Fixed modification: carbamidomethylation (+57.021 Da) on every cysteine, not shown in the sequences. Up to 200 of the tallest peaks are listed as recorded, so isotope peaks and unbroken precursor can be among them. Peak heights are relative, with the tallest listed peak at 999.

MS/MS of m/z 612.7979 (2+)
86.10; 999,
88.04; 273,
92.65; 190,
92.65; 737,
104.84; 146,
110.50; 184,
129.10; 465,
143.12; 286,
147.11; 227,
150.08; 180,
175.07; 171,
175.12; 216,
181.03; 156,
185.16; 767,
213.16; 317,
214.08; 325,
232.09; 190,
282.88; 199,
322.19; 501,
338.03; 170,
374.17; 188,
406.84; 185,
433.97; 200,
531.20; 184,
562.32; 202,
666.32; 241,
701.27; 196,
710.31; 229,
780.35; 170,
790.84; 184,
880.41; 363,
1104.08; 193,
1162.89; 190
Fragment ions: 86.10 immonium L/I, 129.10 y1-18, 880.41 y9, 214.08 b3-18, 710.31 y7, 147.11 y1, 232.09 b3, 175.07 b2
Likeliest peptide: SSGLGICTGTGSK
Probability: 90%
Mass error: -0.3 ppm | Cleavages seen: 5 of 12 | Protein's organism: Sparus aurata | Observed mass: 1223.581 Da

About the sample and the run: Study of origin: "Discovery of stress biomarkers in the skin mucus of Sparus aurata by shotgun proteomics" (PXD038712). The sample was sourced from Sparus aurata. Digest: trypsin. The mass spectrometer used for acquisition was Q Exactive.